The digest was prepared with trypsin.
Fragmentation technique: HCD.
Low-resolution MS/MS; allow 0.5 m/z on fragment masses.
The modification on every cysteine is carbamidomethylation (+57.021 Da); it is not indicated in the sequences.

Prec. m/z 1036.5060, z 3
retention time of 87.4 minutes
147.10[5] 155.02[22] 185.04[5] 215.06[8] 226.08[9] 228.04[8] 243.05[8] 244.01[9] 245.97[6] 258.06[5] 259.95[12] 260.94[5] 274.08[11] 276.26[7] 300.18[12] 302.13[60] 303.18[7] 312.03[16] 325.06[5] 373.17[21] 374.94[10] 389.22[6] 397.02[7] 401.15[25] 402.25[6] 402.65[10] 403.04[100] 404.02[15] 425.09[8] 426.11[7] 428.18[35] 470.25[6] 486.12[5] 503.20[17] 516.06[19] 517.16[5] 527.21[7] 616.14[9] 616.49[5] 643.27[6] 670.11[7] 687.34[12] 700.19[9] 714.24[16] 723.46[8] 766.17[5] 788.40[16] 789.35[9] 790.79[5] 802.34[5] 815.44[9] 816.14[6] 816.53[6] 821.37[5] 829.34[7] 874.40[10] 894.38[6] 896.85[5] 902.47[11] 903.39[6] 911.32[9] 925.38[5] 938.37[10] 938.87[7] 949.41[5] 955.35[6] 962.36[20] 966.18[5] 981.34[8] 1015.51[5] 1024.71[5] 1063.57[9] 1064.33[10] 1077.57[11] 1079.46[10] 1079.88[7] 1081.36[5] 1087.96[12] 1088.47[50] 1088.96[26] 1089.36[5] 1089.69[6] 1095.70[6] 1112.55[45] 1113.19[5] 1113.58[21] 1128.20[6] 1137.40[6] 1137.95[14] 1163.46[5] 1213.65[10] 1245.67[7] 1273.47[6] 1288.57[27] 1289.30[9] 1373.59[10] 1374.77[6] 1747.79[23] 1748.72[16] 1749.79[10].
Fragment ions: 403.04 -> b3-NH3, 1088.47 -> y19++, 1112.55 -> y10, 1288.57 -> y23++, 1747.79 -> y15, 503.20 -> y4, 788.40 -> y7, 1748.72 -> y15 iso1, 404.02 -> b3-NH3 iso1, 1137.95 -> y20++, 687.34 -> y6, 259.95 -> b2, 902.47 -> y8, 1373.59 -> y12, 1079.46 -> y19-NH3++ or y19-H2O++, 938.37 -> y16++, 1213.65 -> y11, 874.40 -> y15++, 789.35 -> y7 iso1, 1374.77 -> y12 iso1, 903.39 -> y8 iso1, 389.22 -> y3, 258.06 -> y2-H2O, 1015.51 -> y9, 486.12 -> y4-NH3, 147.10 -> y1
Peptide call: CVCLPGFVPSDKPNYCTPLNTALNLEK
Posterior probability: 99%
Modifications: only the fixed ones | Chemical formula: C136H215N35O42S3 | Theoretical neutral mass: 3106.4926 Da | Precursor error: +1.1 ppm | Explained intensity: 39% | Cleavages seen: 16 of 26 | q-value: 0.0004 | Order not fixed by the main ion series: C1-V2, C3-L4, P5-F7, P9-D11, P13-Y15, A22-L23, L25-E26